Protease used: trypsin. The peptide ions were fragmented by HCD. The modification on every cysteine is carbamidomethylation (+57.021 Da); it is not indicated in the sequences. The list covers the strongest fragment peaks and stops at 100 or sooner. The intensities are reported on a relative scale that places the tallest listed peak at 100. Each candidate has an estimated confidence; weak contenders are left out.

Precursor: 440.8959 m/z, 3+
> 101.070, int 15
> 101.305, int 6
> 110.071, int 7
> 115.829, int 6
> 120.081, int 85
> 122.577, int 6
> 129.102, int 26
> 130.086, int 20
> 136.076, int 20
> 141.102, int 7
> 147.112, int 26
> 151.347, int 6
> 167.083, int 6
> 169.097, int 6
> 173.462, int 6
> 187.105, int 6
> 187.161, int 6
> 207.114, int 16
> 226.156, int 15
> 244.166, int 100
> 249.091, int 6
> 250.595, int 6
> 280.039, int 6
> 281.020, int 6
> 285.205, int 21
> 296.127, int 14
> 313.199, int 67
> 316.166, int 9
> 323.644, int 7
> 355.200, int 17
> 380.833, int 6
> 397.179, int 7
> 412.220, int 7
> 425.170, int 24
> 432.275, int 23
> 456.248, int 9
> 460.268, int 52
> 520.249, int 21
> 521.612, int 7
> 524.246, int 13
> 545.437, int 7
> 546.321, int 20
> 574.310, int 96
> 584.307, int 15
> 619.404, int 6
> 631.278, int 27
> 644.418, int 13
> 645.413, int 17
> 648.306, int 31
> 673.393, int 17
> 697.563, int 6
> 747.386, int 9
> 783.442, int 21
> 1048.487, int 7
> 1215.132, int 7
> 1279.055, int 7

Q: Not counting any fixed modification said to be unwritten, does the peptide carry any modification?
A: Yes, the peptide is modified: oxidation on M8.

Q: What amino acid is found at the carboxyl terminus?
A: K (lysine).

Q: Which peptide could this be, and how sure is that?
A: RGVFNVQM[Oxidation]EPK
Confidence: 0.99

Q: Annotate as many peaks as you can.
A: 147.11 is y1 | 244.17 is y2 | 187.11 is y3^2+ | 520.25 is y4 | 648.31 is y5 | 313.20 is b3 | 460.27 is b4 | 574.31 is b5 | 129.10 is y1-H2O | 130.09 is y1-NH3 | 226.16 is y2-H2O | 355.20 is y3-H2O | 456.25 is y4-CH4SO | 584.31 is y5-CH4SO | 631.28 is y5-NH3 | 285.21 is a3 | 432.28 is a4 | 101.07 is Q immonium | 120.08 is F immonium

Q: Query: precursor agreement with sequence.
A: Calc. m/z 440.8958, error +0.2 ppm.